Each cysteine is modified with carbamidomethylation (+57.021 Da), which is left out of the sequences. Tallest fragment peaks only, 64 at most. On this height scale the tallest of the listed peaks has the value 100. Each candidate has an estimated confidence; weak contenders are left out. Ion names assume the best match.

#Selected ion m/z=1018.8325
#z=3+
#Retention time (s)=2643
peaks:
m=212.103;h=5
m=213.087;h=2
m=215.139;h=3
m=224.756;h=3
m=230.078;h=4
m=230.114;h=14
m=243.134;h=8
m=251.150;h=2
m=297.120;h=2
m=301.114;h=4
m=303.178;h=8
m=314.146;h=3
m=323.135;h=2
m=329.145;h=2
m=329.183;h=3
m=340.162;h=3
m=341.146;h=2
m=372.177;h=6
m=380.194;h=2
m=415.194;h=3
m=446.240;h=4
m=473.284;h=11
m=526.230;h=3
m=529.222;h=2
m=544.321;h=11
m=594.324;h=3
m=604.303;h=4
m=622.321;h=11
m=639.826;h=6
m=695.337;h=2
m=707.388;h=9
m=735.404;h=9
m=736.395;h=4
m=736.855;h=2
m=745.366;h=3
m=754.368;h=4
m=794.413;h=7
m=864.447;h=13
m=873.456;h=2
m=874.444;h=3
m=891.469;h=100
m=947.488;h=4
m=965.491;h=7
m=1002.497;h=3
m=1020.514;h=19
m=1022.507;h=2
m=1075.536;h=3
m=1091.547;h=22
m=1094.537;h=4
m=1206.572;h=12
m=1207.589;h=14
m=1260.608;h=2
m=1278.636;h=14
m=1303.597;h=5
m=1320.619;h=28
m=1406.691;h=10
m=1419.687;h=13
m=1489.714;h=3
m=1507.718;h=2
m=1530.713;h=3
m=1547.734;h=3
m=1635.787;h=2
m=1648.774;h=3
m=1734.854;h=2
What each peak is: y(3) +GAR at 303.178 | y(5) +GL at 473.284 | y(6) +A at 544.321 | y(7) +Y at 707.388 | y(8) +S at 794.413 | y(9) +P at 891.469 | y(9)++ at 446.240 | y(10) +E at 1020.514 | y(11) +A at 1091.547 | y(12) +D at 1206.572 | y(13) +N at 1320.619 | y(14) +V at 1419.687 | y(15) +Q at 1547.734 | y(16) +T at 1648.774 | b(2) +IE at 243.134 | b(3) +E at 372.177 | b(5) +LH at 622.321 | b(6) +L at 735.404 | b(7) +E at 864.447 | b(8) +T at 965.491 | b(10) +QN at 1207.589 | b(10)++ at 604.303 | b(11) +A at 1278.636 | b(11)++ at 639.826 | b(12) +Q at 1406.691 | b(13) +T at 1507.718 | b(13)++ at 754.368 | b(14) +Q at 1635.787 | b(15) +V at 1734.854 | y(9)-H2O at 873.456 | y(9)-NH3 at 874.444 | y(10)-H2O at 1002.497 | y(13)-NH3 at 1303.597 | y(15)-NH3 at 1530.713 | b(8)-H2O at 947.488 | b(9)-H2O at 1075.536 | b(11)-H2O at 1260.608 | b(12)-NH3++ at 695.337 | b(13)-H2O at 1489.714 | b(13)-H2O++ at 745.366 | a(2) at 215.139 | a(5) at 594.324 | int. TQ-H2O at 212.103 | int. ND at 230.078 | int. TQ at 230.114 | int. LH at 251.150 | int. NDA at 301.114 | int. QNA at 314.146 | int. VND at 329.145 | int. TQV at 329.183 | int. ELH at 380.194 | int. TQNA at 415.194
Leading candidate: IEELHLETQNAQTQVNDAEPSYAGLGAR
Match confidence: confident
Also possible: -
Chemical formula: C129H204N38O48 | Theoretical neutral mass: 3053.4690 Da | Mass error: +2.2 ppm | Intensity explained: 93% | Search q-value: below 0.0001 | Order taken from the database: I1-E2, L4-H5, Q9-N10, G24-L25, G26-R28

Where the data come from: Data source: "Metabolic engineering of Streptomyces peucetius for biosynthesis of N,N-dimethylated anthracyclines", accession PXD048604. The biological material was derived from Streptomyces peucetius subsp. caesius. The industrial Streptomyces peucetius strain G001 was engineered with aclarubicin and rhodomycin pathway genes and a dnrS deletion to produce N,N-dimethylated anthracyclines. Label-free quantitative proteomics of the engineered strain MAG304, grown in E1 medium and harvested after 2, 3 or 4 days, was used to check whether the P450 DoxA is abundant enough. Proteins were subjected to digestion with trypsin. How were the spectra acquired? On Q Exactive HF, using HCD.